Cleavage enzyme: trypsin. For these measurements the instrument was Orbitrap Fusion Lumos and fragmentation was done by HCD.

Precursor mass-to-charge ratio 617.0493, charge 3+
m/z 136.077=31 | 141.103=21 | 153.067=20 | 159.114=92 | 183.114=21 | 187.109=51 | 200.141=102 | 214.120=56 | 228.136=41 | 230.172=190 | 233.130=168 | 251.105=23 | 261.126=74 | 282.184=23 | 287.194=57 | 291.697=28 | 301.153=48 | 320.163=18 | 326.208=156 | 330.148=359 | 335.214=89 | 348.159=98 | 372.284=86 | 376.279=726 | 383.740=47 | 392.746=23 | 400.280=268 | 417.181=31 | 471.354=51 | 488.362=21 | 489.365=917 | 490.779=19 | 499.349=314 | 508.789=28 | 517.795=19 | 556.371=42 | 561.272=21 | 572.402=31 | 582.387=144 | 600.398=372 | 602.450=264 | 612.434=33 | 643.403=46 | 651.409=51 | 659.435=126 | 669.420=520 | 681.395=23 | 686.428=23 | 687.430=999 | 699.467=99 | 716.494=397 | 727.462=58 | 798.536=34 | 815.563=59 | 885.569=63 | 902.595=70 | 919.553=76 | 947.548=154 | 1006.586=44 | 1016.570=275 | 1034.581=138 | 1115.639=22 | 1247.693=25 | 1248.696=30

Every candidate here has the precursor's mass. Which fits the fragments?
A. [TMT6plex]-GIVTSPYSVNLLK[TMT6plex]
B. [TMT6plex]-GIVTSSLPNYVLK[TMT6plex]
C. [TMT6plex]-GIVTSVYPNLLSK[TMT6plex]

Option A, [TMT6plex]-GIVTSPYSVNLLK[TMT6plex]. Matches among the b and y ions: 14 for A, 7 for B and 6 for C.

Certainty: near certain
Ions assigned: 687.430 (b5); 489.365 (y2); 376.279 (y1); 669.420 (b5-H2O); 716.494 (y4); 600.398 (b4); 330.148 (internal SPY-H2O); 499.349 (b3); 1016.570 (b8-H2O); 400.280 (b2); 602.450 (y3); 230.172 (whole tag); 233.130 (internal PY-CO); 947.548 (b7); 582.387 (b4-H2O); 1034.581 (b8); 659.435 (a5); 200.141 (internal NL-CO); 699.467 (y4-NH3); 348.159 (internal SPY); 159.114 (internal SV-CO); 372.284 (a2); 919.553 (a7); 261.126 (internal PY); 902.595 (y6); 885.569 (y6-NH3); 815.563 (y5); 287.194 (b1); 214.120 (internal VN); 471.354 (a3); 187.109 (internal SV); 301.153 (internal SVN); 1006.586 (a8); 228.136 (internal NL); 798.536 (y5-NH3); 136.077 (imm. Y); 572.402 (a4); 1248.696 (b10 M+1); 1247.693 (b10); 251.105 (internal YS); 1115.639 (b9-H2O); 561.272 (internal PYSVN)